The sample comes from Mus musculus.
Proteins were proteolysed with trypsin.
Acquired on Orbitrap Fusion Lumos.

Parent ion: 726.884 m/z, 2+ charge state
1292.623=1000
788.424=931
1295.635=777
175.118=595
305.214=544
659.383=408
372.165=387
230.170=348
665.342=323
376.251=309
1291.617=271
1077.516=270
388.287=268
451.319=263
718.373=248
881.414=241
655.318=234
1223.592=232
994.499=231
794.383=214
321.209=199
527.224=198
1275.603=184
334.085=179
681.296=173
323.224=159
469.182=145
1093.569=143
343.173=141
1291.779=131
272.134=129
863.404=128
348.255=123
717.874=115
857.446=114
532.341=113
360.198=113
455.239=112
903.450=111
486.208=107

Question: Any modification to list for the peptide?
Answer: Yes, it is modified: a TMTpro tag on the N-terminus and deamidation on N4.

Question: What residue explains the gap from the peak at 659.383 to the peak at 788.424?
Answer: It works out to 129.041, which fits glutamate (E) (residue mass 129.043).

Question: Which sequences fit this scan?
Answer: (+304.21)-ASSN(+0.98)ESLVANR
Certainty: 0.99

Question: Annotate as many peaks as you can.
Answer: y1 +R (175.118), y3 +AN (360.198), y6 +SLV (659.383), y7 +E (788.424), y8 +N(+0.98) (903.450), y10 +SS (1077.516), b1 +(+304.21)-A (376.251), b4 +SSN(+0.98) (665.342), b5 +E (794.383), b6 +S (881.414), b7 +L (994.499), b8 +V (1093.569), y2-NH3 (272.134), y3-NH3 (343.173), b6-H2O (863.404), a1 (348.255), p-H2O++ (717.874), p-NH3++ (718.373), tag ion (305.214)

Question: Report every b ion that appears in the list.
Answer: b1, b4, b5, b6, b7 and b8.

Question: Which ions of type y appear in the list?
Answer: y1, y3, y6, y7, y8 and y10.

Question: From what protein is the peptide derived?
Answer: Lamina-associated polypeptide 2, isoforms beta/delta/epsilon/gamma (Tmpo, Q61029), residues 286 to 296.

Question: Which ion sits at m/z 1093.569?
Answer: For m/z 1093.569, the assignment is b8: the first 8 residues (ASSNESLV), charge 1+.